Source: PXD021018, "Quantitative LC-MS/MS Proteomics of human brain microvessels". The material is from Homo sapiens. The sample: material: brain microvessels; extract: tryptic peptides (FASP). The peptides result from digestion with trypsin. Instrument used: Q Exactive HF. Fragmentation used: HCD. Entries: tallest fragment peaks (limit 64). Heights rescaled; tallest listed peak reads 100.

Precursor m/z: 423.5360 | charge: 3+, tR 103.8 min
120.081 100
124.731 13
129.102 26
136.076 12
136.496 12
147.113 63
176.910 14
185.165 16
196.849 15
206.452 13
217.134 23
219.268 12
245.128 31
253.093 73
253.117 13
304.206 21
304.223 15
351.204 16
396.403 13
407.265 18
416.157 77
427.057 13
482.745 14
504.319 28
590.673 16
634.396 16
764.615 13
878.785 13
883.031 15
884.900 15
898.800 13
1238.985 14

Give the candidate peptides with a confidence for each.
1) DHYFSDPFLK (99%)

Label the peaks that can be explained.
120.081 -> imm F; 416.157 -> b3; 253.093 -> b2; 147.113 -> y1; 245.128 -> int(PF); 504.319 -> y4; 129.102 -> y1-H2O; 217.134 -> int(PF-CO); 407.265 -> y3; 136.076 -> imm Y

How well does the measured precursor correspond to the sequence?
That is an error of -0.9 ppm, since the calculated m/z is 423.5364.

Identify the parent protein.
Serum paraoxonase/arylesterase 2 (PON2, Q15165), residues 182 to 191.